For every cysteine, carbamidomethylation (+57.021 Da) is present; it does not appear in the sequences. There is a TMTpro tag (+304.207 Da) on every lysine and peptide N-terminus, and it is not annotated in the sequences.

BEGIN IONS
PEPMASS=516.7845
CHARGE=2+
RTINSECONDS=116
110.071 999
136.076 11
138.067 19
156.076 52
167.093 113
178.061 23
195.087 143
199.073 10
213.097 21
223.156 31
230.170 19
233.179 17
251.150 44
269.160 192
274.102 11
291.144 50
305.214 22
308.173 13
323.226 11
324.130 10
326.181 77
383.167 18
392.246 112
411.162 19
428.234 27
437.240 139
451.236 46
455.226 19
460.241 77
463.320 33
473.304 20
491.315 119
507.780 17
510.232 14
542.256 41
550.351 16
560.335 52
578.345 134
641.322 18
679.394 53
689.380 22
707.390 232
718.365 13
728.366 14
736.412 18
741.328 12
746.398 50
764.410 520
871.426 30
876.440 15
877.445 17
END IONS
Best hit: SVSEGHL (confident)
Mods: only the fixed ones | Theoretical neutral mass: 1031.5572 Da | Precursor mass error: -2.7 ppm | Intensity explained: 83% | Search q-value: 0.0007 | Protein: Glial fibrillary acidic protein (GFAP, P14136) | Observed mass: 1031.554 Da | Cleavage: one end was not made by the enzyme
Peak annotations:
ion	m/z
y2	269.16
y3	326.18
y4	455.23
y5	542.26
y6	641.32
b1	392.25
b2	491.32
b3	578.35
b4	707.39
b5	764.41
b6²⁺	451.24
y2-H2O	251.15
y3-H2O	308.17
b2-H2O	473.30
b3-H2O	560.34
b4-H2O	689.38
b5-H2O	746.40
a2	463.32
a3	550.35
a4	679.39
a5	736.41
precursor-H2O²⁺	507.78
internal GH-CO	167.09
internal GH	195.09
internal SEG	274.10
internal EGH	324.13
internal SEGH	411.16
immonium H	110.07
cleaved tag	305.21

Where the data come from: Sample from Homo sapiens. Sample conditions: run type: fraction series; material: spinal cord tissue; extract: high-pH reversed-phase peptide fraction; fraction: 43. The peptides come from proteins digested with trypsin. The mass spectrometer used was Orbitrap Astral, with HCD as the fragmentation method.